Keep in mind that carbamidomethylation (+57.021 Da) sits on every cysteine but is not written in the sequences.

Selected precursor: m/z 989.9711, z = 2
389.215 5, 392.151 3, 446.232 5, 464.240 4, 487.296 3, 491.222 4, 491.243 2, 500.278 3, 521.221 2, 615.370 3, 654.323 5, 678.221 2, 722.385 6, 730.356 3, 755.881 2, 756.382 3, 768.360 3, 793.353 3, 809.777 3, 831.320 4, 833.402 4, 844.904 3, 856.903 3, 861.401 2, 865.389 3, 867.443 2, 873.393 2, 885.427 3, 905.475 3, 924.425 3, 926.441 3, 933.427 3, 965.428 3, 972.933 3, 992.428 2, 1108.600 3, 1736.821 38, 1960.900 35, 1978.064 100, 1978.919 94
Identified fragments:
389.215: y3+
446.232: y4+
722.385: y6+
1736.821: y15+
654.323: b6+
768.360: b7+
865.389: y7-NH3+
1978.919: prec+
Peptide call: QNPSVQNSEICYLGDVR, probability 0.90
Calculated monoisotopic mass: 1977.9214 Da; Error: +3.1 ppm; Bond coverage: 6 of 16; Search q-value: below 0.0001; Protein: site-specific DNA-methyltransferase (cytosine-N(4)-specific) (Amuc_0325, B2UMV9); Location: 232-248; Taxon: Akkermansia muciniphila; Precursor neutral mass: 1977.928 Da

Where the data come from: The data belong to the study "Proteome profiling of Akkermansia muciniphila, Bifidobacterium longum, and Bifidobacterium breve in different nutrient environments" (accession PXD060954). The sample material stems from Akkermansia muciniphila ATCC BAA-835. Digest: trypsin. Acquisition instrument: timsTOF Pro.